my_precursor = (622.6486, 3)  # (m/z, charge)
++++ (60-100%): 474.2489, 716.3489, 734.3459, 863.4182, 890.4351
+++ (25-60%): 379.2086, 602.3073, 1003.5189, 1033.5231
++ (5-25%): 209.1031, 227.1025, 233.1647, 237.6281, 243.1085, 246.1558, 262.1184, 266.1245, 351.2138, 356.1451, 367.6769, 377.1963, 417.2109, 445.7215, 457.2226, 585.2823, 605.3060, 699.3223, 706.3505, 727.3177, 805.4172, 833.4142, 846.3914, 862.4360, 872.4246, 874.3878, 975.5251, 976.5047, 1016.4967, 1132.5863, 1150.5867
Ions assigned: y4 474.2489, y6 716.3489, y7 863.4182, b9 890.4351, b7 734.3459, y9 1033.5231, b10 1003.5189, b4 379.2086, y5 602.3073, b3 266.1245, b8 833.4142, y8 976.5047, y7-NH3 846.3914, y6-NH3 699.3223, b6 605.3060, b2 209.1031, internal FN 262.1184, y4-NH3 457.2226, a4 351.2138, y9-NH3 1016.4967, internal PEE 356.1451, b9 2+ 445.7215, y5-NH3 585.2823, b7 2+ 367.6769, a10 975.5251, y2 246.1558, b9-H2O 872.4246, a7 706.3505, y4 2+ 237.6281, y3 377.1963, a9 862.4360, internal NQ 243.1085, internal PE 227.1025, b11 1150.5867, b8 2+ 417.2109, a8 805.4172, y10 1132.5863
Candidates:
#1 AHGLPEEVGLFNQPMAR [0.99]
Calculated monoisotopic mass: 1864.9254 Da; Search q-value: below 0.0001; From protein: Uncharacterized protein (CTHT_0002860, G0RZG3); Residues: 207-223; Measured neutral mass: 1864.924 Da; Order not shown by the fragments: A1-H2, P5-E6, A16-R17

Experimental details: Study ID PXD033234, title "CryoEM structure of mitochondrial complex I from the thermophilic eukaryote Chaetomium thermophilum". Taxon: Thermochaetoides thermophila. Experimental condition: material: purified mitochondrial complex I. The sample was digested using trypsin. Acquired on Orbitrap Fusion Lumos with HCD.